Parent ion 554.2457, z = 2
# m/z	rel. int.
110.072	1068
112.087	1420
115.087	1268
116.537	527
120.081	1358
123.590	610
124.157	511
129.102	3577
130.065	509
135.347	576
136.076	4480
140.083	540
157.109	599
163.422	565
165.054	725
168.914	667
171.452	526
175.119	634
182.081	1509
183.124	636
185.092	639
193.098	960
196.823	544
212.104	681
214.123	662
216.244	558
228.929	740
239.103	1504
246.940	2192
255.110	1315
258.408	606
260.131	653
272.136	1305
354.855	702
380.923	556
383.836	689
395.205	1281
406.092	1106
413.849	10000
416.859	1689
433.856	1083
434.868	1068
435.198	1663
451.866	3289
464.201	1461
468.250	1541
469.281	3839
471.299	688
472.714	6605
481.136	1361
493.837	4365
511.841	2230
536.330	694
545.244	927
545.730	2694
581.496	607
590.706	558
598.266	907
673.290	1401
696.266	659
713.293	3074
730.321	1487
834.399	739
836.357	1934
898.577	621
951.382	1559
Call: RDYYDRGY
Assignment confidence: near certain, 99%
Modifications: none | Elemental formula: C49H66N14O16 | Monoisotopic mass: 1106.4781 Da | Precursor mass error: -1.2 ppm | Explained intensity: 28% | Bonds covered: 7 of 7 | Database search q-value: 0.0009 | Species: Homo sapiens | Stretches of unproven order: none
Peak assignments:
| m/z | ion |
|---|---|
| 182.081 | y(1)+ |
| 239.103 | y(2)+ |
| 395.205 | y(3)+ |
| 673.290 | y(5)+ |
| 836.357 | y(6)+ |
| 951.382 | y(7)+ |
| 272.136 | b(2)+ |
| 435.198 | b(3)+ |
| 598.266 | b(4)+ |
| 713.293 | b(5)+ |
| 255.110 | b(2)-NH3+ |
| 696.266 | b(5)-NH3+ |
| 545.244 | precursor-H2O++ |
| 545.730 | precursor-NH3++ |
| 112.087 | imm R-NH3 |
| 136.076 | imm Y |

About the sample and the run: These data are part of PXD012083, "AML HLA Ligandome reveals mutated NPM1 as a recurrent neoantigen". Species sampled: Homo sapiens. Sample conditions: material: peripheral blood mononuclear cells; clinical group: acute myeloid leukemia; extract: HLA-bound peptides (immunoprecipitation). There was no protease digestion in this experiment. Precursor fragmentation: HCD.